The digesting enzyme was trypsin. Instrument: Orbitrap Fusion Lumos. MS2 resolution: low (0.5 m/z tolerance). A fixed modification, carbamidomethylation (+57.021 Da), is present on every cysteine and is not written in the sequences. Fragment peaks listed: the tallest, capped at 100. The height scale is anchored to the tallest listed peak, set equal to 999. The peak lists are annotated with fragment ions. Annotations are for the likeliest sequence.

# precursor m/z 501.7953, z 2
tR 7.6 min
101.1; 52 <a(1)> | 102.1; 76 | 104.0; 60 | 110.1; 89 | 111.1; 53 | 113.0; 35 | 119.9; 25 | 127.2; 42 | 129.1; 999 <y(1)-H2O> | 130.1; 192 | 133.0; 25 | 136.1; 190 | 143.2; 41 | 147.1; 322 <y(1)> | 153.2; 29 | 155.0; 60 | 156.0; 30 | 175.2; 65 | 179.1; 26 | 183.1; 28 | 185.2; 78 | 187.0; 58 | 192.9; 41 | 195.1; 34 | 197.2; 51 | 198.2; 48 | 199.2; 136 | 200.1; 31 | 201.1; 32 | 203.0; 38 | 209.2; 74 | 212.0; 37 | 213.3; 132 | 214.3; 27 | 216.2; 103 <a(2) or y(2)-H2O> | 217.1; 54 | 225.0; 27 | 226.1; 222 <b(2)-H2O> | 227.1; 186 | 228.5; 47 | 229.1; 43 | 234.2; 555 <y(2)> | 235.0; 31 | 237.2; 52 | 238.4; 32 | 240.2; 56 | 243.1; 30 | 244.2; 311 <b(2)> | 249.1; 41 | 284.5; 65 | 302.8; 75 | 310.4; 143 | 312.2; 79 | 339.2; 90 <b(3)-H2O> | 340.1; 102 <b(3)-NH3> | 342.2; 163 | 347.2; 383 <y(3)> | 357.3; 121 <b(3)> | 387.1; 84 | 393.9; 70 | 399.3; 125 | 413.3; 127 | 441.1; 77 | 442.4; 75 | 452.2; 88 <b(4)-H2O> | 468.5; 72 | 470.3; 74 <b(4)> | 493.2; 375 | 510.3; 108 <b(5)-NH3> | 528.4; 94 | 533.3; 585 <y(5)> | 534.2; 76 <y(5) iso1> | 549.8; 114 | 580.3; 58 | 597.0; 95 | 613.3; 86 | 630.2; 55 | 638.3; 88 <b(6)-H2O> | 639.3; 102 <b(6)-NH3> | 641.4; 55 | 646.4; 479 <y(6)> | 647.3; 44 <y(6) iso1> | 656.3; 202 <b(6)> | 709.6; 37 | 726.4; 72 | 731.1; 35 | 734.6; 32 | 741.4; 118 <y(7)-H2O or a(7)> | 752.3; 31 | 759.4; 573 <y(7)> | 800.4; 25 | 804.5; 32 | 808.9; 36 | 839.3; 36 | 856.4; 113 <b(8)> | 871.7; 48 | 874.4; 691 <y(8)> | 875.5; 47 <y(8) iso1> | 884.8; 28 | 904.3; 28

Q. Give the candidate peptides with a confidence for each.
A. KDLLGELSK (confident, 99%)

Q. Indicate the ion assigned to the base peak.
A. The peak at m/z 129.1 comes from y(1)-H2O, that is, the last residue (K), charge 1+ after loss of water.

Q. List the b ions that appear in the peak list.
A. b2, b3, b4, b6 and b8.

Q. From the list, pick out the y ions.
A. y1, y2, y3, y5, y6, y7 and y8.